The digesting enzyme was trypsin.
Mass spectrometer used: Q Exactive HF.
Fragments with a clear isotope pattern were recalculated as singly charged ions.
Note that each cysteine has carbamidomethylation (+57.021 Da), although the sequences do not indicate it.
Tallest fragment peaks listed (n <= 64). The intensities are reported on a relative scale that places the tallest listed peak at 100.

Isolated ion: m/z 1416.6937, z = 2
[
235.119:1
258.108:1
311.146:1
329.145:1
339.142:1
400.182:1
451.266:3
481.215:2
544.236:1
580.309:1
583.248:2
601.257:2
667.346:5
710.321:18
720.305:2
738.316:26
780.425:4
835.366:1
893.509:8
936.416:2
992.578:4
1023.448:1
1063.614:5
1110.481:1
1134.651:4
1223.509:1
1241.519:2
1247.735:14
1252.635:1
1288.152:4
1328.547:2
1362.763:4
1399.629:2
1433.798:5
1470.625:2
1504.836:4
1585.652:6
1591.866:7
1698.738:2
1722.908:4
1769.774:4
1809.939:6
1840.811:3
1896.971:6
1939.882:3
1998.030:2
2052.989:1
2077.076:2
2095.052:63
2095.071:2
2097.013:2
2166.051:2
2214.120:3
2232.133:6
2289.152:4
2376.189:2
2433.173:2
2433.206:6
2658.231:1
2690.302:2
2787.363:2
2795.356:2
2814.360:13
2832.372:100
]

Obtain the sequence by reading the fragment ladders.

With m/z 1416.6937 and charge 2+, the precursor has a neutral mass of 2831.373 Da.

y series, read from the C-terminus, starting from water plus a proton (19.018):
y? 451.266: +432.248 = a stretch that the mass alone does not identify
y? 580.309: +129.043 = E
y? 667.346: +87.037 = S
y? 780.425: +113.079 = L/I
y? 893.509: +113.084 = L/I
y? 992.578: +99.069 = V
y? 1063.614: +71.036 = A
y? 1134.651: +71.037 = A
y? 1247.735: +113.084 = L/I
y? 1362.763: +115.028 = D
y? 1433.798: +71.035 = A
y? 1504.836: +71.038 = A
y? 1591.866: +87.030 = S
y? 1722.908: +131.042 = M
y? 1809.939: +87.031 = S
y? 1896.971: +87.032 = S
y? 1998.030: +101.059 = T
y? 2095.071: +97.041 = P
y? 2232.133: +137.062 = H
y? 2289.152: +57.019 = G
y? 2376.189: +87.037 = S
y? 2433.206: +57.017 = G
y? 2690.302: +257.096 = a gap consistent with C(+57.02) + P, or E + Q
Whole peptide (MH+) minus the last y ion: 142.08 = maybe A + A

b fragments, read from the N-terminus, starting with one proton (1.007):
b? 258.108: +257.101 = a gap consistent with A + W, or C(+57.02) + P, or E + Q
b? 329.145: +71.037 = A
b? 400.182: +71.037 = A
b? 544.236: +144.054 = a gap consistent with G + S
b? 601.257: +57.021 = G
b? 738.316: +137.059 = H
b? 835.366: +97.050 = P
b? 936.416: +101.050 = T
b? 1023.448: +87.032 = S
b? 1110.481: +87.033 = S
b? 1241.519: +131.038 = M
b? 1328.547: +87.028 = S
b? 1470.625: +142.078 = maybe A + A
b? 1585.652: +115.027 = D
b? 1698.738: +113.086 = L/I
b? 1769.774: +71.036 = A
b? 1840.811: +71.037 = A
b? 1939.882: +99.071 = V
b? 2166.051: +226.169 = maybe L/I + L/I

Joining the ladders at b 258.108 and y 2690.302: 115.02 = D

So far the sequence reads [gap 142.08]DAAGSGHPTSSMSAADLAAVLLSE[gap 432.248], with masses in place of the unread parts. I and L are not distinguished.

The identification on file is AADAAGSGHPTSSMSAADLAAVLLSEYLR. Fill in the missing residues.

AA accounts for the 142.08 gap (calc. 142.074).
YLR accounts for the 432.248 gap (calc. 432.249).
Whole peptide: calculated 2831.376 Da, measured 2831.373.

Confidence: firm, 99%
Labelled peaks: precursor = 2832.372 | b9 = 738.316 | a9 = 710.321 | y11 = 1247.735 | y7 = 893.509 | y15 = 1591.866 | y18 = 1896.971 | b18 = 1585.652 | y17 = 1809.939 | y24 = 2433.206 | y21 = 2232.133 | y5 = 667.346 | y13 = 1433.798 | y9 = 1063.614 | y16 = 1722.908 | y10 = 1134.651 | y6 = 780.425 | y22 = 2289.152 | y12 = 1362.763 | y14 = 1504.836 | y26++ = 1288.152 | y8 = 992.578 | b20 = 1769.774 | b21 = 1840.811 | b22 = 1939.882 | y21-H2O = 2214.120 | y3 = 451.266 | b8-H2O = 583.248 | b11 = 936.416 | b9-H2O = 720.305 | b19 = 1698.738 | y23 = 2376.189 | b8 = 601.257 | b24 = 2166.051 | b14 = 1241.519 | y20 = 2095.071 | y19 = 1998.030 | b15 = 1328.547 | b17 = 1470.625 | y20-H2O = 2077.076 | y27 = 2690.302 | b12 = 1023.448 | int(HP) = 235.119 | b13 = 1110.481 | b4 = 329.145 | b3 = 258.108 | y4 = 580.309 | int(GSGH) = 339.142 | b10 = 835.366 | b5 = 400.182 | y25++ = 1252.635 | b14-H2O = 1223.509 | b7 = 544.236